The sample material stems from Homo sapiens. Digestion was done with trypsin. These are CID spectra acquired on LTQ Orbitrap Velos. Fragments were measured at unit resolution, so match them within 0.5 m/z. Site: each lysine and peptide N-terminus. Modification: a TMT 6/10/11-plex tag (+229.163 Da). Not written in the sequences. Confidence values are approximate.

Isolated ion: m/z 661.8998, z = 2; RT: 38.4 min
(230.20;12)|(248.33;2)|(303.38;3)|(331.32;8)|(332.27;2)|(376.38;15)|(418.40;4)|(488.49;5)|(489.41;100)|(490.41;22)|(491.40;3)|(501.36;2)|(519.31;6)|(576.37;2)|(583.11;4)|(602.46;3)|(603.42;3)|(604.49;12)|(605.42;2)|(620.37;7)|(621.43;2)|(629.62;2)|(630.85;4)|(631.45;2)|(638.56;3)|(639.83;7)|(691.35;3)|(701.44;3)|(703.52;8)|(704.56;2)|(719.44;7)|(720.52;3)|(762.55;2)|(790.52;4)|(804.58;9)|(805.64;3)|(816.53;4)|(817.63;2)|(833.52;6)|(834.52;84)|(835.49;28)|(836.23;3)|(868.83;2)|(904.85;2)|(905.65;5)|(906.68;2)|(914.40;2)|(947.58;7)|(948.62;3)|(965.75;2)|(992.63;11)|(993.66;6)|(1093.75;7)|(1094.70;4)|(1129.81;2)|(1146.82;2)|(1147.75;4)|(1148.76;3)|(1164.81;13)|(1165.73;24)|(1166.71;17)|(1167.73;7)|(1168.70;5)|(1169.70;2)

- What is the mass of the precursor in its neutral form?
  1321.785 Da, calculated as (m/z − 1.00728) × 2.

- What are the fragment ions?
  y1 +K 376.38, y2 +L 489.41, y3 +D 604.49, y4 +V 703.52, y5 +T 804.58, y6 +T 905.65, y7 +S 992.63, b1 +T 331.32, b2 +S 418.40, b3 +T 519.31, b4 +T 620.37, b5 +V 719.44, b6 +D 834.52, b7 +L 947.58, b3-H2O 501.36, b4-H2O 602.46, b5-H2O 701.44, b6-H2O 816.53, a1 303.38, y2 M+1 490.41, y3 M+1 605.42, b4 M+1 621.43, y4 M+1 704.56, b5 M+1 720.52, y5 M+1 805.64, b6-H2O M+1 817.63, b6 M+1 835.49, y6 M+1 906.68, b7 M+1 948.62, y7 M+1 993.66

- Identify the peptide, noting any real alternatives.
  TSTTVDLK - 99%

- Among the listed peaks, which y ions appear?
  y1, y2, y3, y4, y5, y6 and y7.

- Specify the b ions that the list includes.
  b1, b2, b3, b4, b5, b6 and b7.

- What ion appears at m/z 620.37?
  What appears at m/z 620.37 is b4, namely the first 4 residues (TSTT), charge 1+.

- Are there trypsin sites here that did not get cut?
  Missed sites: 0.